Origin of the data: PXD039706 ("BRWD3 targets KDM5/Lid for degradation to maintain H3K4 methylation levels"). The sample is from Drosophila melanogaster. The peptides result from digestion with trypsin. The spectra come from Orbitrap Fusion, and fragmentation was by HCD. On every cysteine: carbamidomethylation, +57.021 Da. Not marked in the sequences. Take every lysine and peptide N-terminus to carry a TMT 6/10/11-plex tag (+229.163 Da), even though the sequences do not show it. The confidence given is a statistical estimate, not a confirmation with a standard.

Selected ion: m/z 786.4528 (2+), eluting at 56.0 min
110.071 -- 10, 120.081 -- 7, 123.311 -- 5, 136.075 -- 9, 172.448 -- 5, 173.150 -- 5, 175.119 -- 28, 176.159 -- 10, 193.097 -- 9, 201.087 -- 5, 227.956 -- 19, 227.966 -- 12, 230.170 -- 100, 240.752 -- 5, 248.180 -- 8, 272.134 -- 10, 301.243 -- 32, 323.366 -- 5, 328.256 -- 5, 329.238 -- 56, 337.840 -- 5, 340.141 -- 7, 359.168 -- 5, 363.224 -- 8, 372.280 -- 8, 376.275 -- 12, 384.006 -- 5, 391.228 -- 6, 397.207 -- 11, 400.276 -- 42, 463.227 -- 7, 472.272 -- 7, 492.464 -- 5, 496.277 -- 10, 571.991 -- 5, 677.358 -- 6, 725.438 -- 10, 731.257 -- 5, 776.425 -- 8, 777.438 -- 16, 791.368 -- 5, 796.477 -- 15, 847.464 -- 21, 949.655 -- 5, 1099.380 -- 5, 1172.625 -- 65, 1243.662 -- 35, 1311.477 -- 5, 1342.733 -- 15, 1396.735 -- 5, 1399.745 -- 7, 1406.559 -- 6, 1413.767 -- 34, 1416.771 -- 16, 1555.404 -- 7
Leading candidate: VAPVEAVTISSNR
Match probability: 0.99
Modifications: only the fixed ones
Precursor mass error: +1.8 ppm
Intensity explained: 63%
Backbone bonds with an ion: 7 of 12
Organism: Drosophila melanogaster
Order taken from the database: P3-E5, T8-I9, S10-N12
Annotation:
110.071 -- 10 unassigned, 120.081 -- 7 unassigned, 123.311 -- 5 unassigned, 136.075 -- 9 unassigned, 172.448 -- 5 unassigned, 173.150 -- 5 unassigned, 175.119 -- 28 y_1, 176.159 -- 10 unassigned, 193.097 -- 9 unassigned, 201.087 -- 5 internal EA, 227.956 -- 19 unassigned, 227.966 -- 12 unassigned, 230.170 -- 100 tag ion, 240.752 -- 5 unassigned, 248.180 -- 8 unassigned, 272.134 -- 10 y_2-NH3, 301.243 -- 32 a_1, 323.366 -- 5 unassigned, 328.256 -- 5 unassigned, 329.238 -- 56 b_1, 337.840 -- 5 unassigned, 340.141 -- 7 unassigned, 359.168 -- 5 y_3-NH3, 363.224 -- 8 unassigned, 372.280 -- 8 a_2, 376.275 -- 12 unassigned, 384.006 -- 5 unassigned, 391.228 -- 6 unassigned, 397.207 -- 11 internal APVE, 400.276 -- 42 b_2, 463.227 -- 7 y_4, 472.272 -- 7 unassigned, 492.464 -- 5 unassigned, 496.277 -- 10 internal PVEAV, 571.991 -- 5 unassigned, 677.358 -- 6 y_6, 725.438 -- 10 b_5, 731.257 -- 5 unassigned, 776.425 -- 8 y_7, 777.438 -- 16 prec-H2O 2+, 791.368 -- 5 unassigned, 796.477 -- 15 b_6, 847.464 -- 21 y_8, 949.655 -- 5 unassigned, 1099.380 -- 5 unassigned, 1172.625 -- 65 y_11, 1243.662 -- 35 y_12, 1311.477 -- 5 unassigned, 1342.733 -- 15 unassigned, 1396.735 -- 5 unassigned, 1399.745 -- 7 unassigned, 1406.559 -- 6 unassigned, 1413.767 -- 34 unassigned, 1416.771 -- 16 unassigned, 1555.404 -- 7 unassigned